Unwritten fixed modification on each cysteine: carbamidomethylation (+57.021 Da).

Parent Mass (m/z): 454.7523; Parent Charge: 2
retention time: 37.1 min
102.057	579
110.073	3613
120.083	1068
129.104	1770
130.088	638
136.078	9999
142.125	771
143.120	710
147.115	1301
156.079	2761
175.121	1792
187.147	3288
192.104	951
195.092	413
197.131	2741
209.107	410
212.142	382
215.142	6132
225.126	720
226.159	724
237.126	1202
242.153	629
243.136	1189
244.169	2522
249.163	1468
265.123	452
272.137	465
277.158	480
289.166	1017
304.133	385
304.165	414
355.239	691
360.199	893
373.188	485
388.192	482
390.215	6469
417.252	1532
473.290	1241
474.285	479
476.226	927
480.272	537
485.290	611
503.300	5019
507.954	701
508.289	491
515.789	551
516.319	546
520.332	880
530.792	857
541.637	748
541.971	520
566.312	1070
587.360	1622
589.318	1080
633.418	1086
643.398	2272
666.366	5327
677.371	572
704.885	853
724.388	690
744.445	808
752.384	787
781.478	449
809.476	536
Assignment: ELYLTNR (99%)
PTMs: none
Molecular formula: C40H65N11O13
Precursor mass error: +15.1 ppm
Explained intensity: 46%
Bond coverage: 5 of 6
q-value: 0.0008
Observed mass: 907.490 Da
Order taken from the database: E1-L2
Marked peaks:
m/z 175.121: y1
m/z 289.166: y2
m/z 390.215: y3
m/z 503.300: y4
m/z 666.366: y5
m/z 243.136: b2
m/z 272.137: y2-NH3
m/z 373.188: y3-NH3
m/z 485.290: y4-H2O
m/z 225.126: b2-H2O
m/z 388.192: b3-H2O
m/z 102.057: a1
m/z 215.142: a2
m/z 249.163: int LY-CO
m/z 277.158: int LY
m/z 136.078: imm. Y

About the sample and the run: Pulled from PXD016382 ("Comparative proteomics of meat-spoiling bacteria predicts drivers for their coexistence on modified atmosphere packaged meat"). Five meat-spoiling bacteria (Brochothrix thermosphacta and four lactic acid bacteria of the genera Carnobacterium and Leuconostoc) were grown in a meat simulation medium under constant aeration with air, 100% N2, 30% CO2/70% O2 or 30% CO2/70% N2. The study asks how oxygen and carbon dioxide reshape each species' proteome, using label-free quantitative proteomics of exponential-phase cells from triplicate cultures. Sample details: material: bacterial cells; medium: meat simulation medium; time: exponential growth phase. Proteins were subjected to digestion with trypsin. Run on Q Exactive HF-X, fragmented with HCD.